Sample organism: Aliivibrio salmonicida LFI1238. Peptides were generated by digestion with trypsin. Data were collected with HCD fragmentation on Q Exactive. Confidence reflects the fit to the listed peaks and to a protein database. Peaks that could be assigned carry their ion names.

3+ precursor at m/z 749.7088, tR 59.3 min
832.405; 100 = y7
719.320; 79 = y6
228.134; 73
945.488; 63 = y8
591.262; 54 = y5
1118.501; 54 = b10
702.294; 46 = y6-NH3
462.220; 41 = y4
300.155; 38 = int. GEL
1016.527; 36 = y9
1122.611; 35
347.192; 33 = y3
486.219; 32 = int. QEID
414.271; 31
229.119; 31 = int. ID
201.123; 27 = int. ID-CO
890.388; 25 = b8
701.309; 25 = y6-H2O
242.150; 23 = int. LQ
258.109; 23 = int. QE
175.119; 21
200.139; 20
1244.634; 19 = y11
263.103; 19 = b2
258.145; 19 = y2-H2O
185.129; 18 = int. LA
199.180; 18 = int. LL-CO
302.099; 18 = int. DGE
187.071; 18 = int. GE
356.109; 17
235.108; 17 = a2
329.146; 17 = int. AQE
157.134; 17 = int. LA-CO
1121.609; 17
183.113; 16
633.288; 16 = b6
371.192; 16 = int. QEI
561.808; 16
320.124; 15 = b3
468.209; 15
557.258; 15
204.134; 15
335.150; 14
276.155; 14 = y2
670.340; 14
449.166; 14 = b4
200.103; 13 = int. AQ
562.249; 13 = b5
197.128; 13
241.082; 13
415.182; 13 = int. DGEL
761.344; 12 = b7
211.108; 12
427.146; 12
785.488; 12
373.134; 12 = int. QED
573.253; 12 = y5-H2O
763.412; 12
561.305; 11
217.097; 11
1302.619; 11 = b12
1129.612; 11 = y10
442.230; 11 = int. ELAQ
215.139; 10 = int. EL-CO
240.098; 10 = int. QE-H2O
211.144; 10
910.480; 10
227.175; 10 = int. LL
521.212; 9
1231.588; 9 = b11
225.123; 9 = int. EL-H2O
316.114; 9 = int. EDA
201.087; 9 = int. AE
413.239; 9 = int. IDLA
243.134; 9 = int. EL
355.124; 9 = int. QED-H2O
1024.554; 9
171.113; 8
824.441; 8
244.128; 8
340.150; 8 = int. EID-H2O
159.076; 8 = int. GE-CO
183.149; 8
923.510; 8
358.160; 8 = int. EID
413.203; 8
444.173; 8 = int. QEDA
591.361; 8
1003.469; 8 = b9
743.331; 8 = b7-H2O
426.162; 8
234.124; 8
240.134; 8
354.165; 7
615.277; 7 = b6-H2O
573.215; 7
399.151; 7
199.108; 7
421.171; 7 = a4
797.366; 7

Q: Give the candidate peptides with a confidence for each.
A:
  FDGELAQEIDLALLQEDAEK (confidence 99%)